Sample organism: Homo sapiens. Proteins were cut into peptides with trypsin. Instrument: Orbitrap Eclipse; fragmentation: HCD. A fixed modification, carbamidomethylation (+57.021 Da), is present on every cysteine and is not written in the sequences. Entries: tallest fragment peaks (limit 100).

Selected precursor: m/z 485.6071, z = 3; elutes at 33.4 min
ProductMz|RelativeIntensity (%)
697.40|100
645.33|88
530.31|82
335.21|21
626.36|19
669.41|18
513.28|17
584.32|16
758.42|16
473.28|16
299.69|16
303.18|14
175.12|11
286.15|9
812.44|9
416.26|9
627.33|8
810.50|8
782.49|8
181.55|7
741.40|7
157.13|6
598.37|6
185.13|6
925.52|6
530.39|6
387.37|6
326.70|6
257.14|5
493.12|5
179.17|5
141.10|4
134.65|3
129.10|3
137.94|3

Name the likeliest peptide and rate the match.
LQRDLALDGGLQR, 0.99

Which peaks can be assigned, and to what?
157.13 is internal LA-CO, 175.12 is y1, 185.13 is internal LA, 257.14 is b4++, 286.15 is y2-NH3, 303.18 is y2, 416.26 is y3, 473.28 is y4, 513.28 is b4, 530.31 is y5, 598.37 is a5, 626.36 is b5, 627.33 is y6-H2O, 645.33 is y6, 669.41 is a6, 697.40 is b6, 758.42 is y7, 782.49 is a7, 810.50 is b7, 812.44 is y8-NH3, 925.52 is b8

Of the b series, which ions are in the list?
b4, b5, b6, b7 and b8.